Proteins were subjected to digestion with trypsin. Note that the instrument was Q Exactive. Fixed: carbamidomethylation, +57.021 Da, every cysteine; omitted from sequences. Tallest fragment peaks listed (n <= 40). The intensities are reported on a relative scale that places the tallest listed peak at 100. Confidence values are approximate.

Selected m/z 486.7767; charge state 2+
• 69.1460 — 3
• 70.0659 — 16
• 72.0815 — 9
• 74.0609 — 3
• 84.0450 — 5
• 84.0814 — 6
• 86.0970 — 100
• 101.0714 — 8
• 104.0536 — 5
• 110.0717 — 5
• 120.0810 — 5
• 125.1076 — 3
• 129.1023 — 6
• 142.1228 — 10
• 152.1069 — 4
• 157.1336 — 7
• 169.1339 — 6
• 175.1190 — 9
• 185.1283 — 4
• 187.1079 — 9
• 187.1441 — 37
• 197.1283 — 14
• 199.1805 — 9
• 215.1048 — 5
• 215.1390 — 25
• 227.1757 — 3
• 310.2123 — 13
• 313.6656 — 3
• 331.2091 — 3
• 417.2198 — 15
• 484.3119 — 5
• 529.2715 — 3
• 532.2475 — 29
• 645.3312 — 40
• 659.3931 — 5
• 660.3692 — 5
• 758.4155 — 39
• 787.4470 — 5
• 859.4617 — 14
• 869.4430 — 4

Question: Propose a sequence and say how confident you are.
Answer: LTLLDQNR 0.99

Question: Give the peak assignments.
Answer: 74.0609 is Imm-T | 84.0450 is Imm-Q-17 | 86.0970 is Imm-L/I | 101.0714 is Imm-Q | 175.1190 is y1 | 187.1441 is a2 | 197.1283 is b2-18 | 199.1805 is internal-LL-28 | 215.1390 is b2 | 227.1757 is internal-LL | 310.2123 is b3-18 | 417.2198 is y3 | 532.2475 is y4 | 645.3312 is y5 | 758.4155 is y6 | 859.4617 is y7

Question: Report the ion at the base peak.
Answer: m/z 86.0970 is Imm-L/I: the immonium ion of leucine or isoleucine.

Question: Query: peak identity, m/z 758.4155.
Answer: That peak, m/z 758.4155, is y6: the last 6 residues (LLDQNR), charge 1+.

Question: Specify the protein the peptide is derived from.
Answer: Cobaltochelatase subunit CobS (cobS_1, A0A9W6GQT1, Methylocystis echinoides), residues 167 to 174; number of other genes with the same peptide: 1.